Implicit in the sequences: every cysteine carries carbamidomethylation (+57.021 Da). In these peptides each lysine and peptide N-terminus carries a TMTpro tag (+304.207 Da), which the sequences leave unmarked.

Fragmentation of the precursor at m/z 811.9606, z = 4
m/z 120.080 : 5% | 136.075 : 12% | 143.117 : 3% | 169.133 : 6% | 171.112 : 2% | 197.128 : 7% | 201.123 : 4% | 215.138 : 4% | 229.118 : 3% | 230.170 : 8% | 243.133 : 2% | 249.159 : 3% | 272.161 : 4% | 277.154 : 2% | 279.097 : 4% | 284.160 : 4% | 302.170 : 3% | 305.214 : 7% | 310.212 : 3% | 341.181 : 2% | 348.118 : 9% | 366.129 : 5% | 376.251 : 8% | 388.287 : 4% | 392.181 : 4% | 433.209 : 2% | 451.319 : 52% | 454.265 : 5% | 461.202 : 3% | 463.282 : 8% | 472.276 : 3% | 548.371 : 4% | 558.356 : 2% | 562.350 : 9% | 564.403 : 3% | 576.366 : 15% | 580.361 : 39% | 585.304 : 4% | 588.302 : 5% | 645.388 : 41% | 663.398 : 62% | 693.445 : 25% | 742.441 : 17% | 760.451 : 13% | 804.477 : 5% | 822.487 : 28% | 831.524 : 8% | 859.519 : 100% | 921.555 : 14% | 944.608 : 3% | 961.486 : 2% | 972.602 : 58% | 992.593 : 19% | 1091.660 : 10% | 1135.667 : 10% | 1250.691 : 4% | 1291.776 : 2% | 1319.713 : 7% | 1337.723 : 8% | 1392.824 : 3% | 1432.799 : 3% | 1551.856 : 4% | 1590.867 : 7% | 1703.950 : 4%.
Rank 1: ASLSPVIYDSLTGLMTSLVAVELEK - 99%
Molecular formula: C134[13C]14H248N28[15N]4O45S
Calculated mass: 3243.8173 Da
Precursor mass error: -1.2 ppm
Intensity explained: 95%
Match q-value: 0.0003
Protein: Conserved oligomeric Golgi complex subunit 4 (Cog4, Q8R1U1)
Location: 665-689
Protein's organism: Mus musculus
Neutral mass: 3243.813 Da
Order not shown by the fragments: L11-T12, G13-M15, S17-L18
Peak labels: 136.075 (Imm-Y), 143.117 (int(GL-CO)), 169.133 (int(PV-CO)), 171.112 (int(GL)), 197.128 (int(PV)), 201.123 (int(SL)), 215.138 (int(LT)), 229.118 (int(VE)), 243.133 (int(EL)), 249.159 (int(IY-CO)), 272.161 (int(LTG)), 277.154 (int(IY)), 279.097 (int(YD)), 284.160 (int(SPV)), 302.170 (int(SLT)), 305.214 (whole tag), 310.212 (int(PVI)), 348.118 (int(YDS-H2O)), 366.129 (int(YDS)), 376.251 (b1), 392.181 (int(IYD)), 433.209 (int(LMTS)), 451.319 (y1), 463.282 (b2), 548.371 (a3), 558.356 (b3-H2O), 562.350 (y2-H2O), 576.366 (b3), 580.361 (y2), 588.302 (int(PVIYD)), 645.388 (b4-H2O), 663.398 (b4), 693.445 (y3), 742.441 (b5-H2O), 760.451 (b5), 804.477 (y4-H2O), 822.487 (y4), 831.524 (a6), 859.519 (b6), 921.555 (y5), 944.608 (a7), 972.602 (b7), 992.593 (y6), 1091.660 (y7), 1135.667 (b8), 1250.691 (b9), 1291.776 (y9), 1319.713 (b10-H2O), 1337.723 (b10), 1392.824 (y10), 1432.799 (b11-H2O), 1551.856 (b12), 1590.867 (b13-H2O), 1703.950 (b14-H2O)

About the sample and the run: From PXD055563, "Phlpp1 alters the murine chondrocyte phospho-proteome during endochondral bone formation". This one is from Mus musculus. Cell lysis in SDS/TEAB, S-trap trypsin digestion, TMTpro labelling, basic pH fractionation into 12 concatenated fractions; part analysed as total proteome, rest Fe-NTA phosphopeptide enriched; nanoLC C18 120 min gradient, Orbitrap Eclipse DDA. Sample conditions: material: chondrocytes; extract: total protein (unenriched); fraction: 10. Digestion protease: trypsin.